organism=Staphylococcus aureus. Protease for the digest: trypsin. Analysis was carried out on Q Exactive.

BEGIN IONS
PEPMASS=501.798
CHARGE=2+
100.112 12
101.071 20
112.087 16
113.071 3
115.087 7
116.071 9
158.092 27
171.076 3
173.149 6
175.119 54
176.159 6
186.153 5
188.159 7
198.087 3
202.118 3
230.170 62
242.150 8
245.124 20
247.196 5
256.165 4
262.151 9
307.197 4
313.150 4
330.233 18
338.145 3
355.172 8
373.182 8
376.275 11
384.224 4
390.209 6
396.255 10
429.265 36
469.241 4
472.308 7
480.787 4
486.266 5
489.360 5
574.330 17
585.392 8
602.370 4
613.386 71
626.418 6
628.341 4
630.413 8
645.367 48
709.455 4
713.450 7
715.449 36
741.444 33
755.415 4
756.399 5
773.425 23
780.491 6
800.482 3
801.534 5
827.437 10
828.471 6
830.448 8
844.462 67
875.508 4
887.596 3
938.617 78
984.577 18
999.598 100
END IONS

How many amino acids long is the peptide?
Residue count: 7.

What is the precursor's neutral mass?
It is 1001.581 Da, since (m/z − 1.00728) × 2 gives that value.

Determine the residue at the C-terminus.
R, that is, arginine.

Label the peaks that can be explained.
y1 +R = 175.119, y2 +S = 262.151, y3 +Q = 390.209, y5 +AL = 574.330, y6 +A = 645.367, b2 +(tmt)-QA = 429.265, b4 +AL = 613.386, b5 +Q = 741.444, b6 +S = 828.471, y1-NH3 = 158.092, y2-NH3 = 245.124, y3-NH3 = 373.182, y4-NH3 = 486.266, y6-NH3 = 628.341, a1 = 330.233, a3 = 472.308, a4 = 585.392, a5 = 713.450, a6 = 800.482, int AAL = 256.165, int AALQ = 384.224, imm(Q) = 101.071, imm(R-NH3) = 112.087, whole tag = 230.170

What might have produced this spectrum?
(tmt)-QAALQSR (95%)

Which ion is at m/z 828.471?
The signal at m/z 828.471 corresponds to b6, namely the first 6 residues (QAALQS), charge 1+.

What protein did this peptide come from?
Chaperone protein ClpB (clpB, Q99VB5), residues 454 to 460.

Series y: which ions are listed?
y1, y2, y3, y5 and y6.